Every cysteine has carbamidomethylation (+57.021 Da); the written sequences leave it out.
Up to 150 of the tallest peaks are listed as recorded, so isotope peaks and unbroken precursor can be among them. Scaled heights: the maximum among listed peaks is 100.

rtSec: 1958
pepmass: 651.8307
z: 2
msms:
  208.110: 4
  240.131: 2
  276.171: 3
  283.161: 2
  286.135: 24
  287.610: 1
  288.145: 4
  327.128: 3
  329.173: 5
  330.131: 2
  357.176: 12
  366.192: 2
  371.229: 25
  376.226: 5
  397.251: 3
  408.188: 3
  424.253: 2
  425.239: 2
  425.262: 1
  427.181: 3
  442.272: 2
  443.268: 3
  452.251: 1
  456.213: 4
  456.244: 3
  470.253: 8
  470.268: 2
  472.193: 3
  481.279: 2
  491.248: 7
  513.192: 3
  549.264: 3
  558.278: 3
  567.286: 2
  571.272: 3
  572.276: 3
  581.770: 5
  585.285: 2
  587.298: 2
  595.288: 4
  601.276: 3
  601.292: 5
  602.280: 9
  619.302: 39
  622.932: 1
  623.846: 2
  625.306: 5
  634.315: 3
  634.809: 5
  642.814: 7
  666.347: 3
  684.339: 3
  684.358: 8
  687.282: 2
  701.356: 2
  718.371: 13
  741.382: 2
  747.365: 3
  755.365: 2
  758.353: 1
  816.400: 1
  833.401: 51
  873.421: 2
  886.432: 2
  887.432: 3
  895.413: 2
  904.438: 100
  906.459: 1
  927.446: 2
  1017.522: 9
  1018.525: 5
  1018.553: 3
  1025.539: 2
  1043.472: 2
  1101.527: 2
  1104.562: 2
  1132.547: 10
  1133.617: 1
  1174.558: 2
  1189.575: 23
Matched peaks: 376.226 (y3 +TQK) | 491.248 (y4 +D) | 619.302 (y5 +Q) | 718.371 (y6 +V) | 833.401 (y7 +D) | 904.438 (y8 +A) | 1017.522 (y9 +I) | 1132.547 (y10 +D) | 1189.575 (y11 +G) | 595.288 (y11 2+) | 286.135 (b3 +LGD) | 470.268 (b5 +IA) | 585.285 (b6 +D) | 684.358 (b7 +V) | 927.446 (b9 +QD) | 601.292 (y5-H2O) | 602.280 (y5-NH3) | 701.356 (y6-NH3) | 886.432 (y8-H2O) | 452.251 (b5-H2O) | 567.286 (b6-H2O) | 666.347 (b7-H2O) | 642.814 (precursor-H2O 2+) | 357.176 (internal-GDIA) | 1018.525 (y9 isotope)
Assignment: LGDIADVQDTQK 99%
Modifications: none; Monoisotopic mass: 1301.6463 Da; Precursor mass error: +0.4 ppm; Bond coverage: 9 of 11; Taxon: Flavobacterium johnsoniae; Precursor neutral mass: 1301.647 Da; Order taken from the database: T10-K12

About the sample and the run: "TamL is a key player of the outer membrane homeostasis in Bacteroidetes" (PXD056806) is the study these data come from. The sample under study is from Flavobacterium johnsoniae. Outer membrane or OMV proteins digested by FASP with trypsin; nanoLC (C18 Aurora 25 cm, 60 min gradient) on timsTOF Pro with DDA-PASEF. Conditions of this sample: medium: CYE medium. Cleavage enzyme: trypsin. Instrument: timsTOF Pro.